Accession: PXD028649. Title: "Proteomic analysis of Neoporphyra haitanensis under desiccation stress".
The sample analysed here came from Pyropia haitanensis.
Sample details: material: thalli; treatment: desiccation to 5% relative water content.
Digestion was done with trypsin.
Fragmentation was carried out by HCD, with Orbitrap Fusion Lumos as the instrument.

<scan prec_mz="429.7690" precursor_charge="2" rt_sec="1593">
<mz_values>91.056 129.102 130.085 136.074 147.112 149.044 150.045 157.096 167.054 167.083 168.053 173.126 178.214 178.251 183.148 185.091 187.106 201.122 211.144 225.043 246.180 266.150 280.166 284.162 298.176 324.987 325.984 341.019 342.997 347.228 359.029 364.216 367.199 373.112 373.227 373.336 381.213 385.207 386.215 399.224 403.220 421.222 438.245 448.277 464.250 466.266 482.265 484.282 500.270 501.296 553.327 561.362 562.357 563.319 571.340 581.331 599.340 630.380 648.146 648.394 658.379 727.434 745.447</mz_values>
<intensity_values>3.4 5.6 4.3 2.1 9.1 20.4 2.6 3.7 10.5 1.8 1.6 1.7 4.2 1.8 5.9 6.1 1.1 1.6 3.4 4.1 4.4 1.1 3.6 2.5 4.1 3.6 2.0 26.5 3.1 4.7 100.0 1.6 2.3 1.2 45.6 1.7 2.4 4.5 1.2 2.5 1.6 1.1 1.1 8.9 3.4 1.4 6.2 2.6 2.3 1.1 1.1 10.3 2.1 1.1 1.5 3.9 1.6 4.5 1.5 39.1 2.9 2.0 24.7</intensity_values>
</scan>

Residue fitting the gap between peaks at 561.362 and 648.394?
A gap of 87.032 fits serine (S), residue mass 87.032.

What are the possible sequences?
LPSLTTVK (confidence 0.99)

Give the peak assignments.
129.102 -> y1-H2O, 130.085 -> y1-NH3, 147.112 -> y1, 157.096 -> internal-PS-CO, 167.083 -> internal-PS-H2O, 183.148 -> a2, 185.091 -> internal-PS, 201.122 -> internal-SL, 211.144 -> b2, 246.180 -> y2, 280.166 -> b3-H2O, 298.176 -> b3, 347.228 -> y3, 373.227 -> y7++, 399.224 -> internal-PSLT, 403.220 -> internal-SLTT, 448.277 -> y4, 500.270 -> internal-PSLTT, 561.362 -> y5, 599.340 -> internal-PSLTTV, 630.380 -> y6-H2O, 648.394 -> y6, 727.434 -> y7-H2O, 745.447 -> y7

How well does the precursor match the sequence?
Calculated m/z 429.7684 implies an error of +1.4 ppm.

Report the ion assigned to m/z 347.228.
You are looking at y3 at m/z 347.228, which corresponds to the last 3 residues (TVK), charge 1+.

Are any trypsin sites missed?
It has none.

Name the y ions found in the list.
y1, y2, y3, y4, y5, y6 and y7.